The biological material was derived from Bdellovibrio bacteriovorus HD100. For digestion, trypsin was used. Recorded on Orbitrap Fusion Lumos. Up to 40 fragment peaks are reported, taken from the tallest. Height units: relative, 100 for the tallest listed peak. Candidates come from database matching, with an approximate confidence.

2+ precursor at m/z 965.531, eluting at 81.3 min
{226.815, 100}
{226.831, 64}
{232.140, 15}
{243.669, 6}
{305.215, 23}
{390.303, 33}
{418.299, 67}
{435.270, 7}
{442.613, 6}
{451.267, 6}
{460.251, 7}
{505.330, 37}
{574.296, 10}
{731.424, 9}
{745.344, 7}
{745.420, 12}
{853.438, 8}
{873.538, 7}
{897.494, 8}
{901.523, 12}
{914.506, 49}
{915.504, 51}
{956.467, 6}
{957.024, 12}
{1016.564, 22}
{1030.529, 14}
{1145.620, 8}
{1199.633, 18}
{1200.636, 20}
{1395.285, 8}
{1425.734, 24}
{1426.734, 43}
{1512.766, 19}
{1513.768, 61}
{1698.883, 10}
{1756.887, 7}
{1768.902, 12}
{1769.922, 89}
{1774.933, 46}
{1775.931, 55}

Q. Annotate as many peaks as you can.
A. y2 = 232.140, y4 = 460.251, y5 = 574.296, y8 = 914.506, y11 = 1199.633, y13 = 1425.734, y14 = 1512.766, b1 = 418.299, b2 = 505.330, b4 = 731.424, b6 = 901.523, b7 = 1016.564, a1 = 390.303, a6 = 873.538, precursor-NH3++ = 957.024, intact tag = 305.215, y8 iso1 = 915.504, y11 iso1 = 1200.636

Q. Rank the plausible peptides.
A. [TMTpro]-ISPEGLDQLVNVEGR
Reliability: 99%

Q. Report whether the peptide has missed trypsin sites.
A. None present.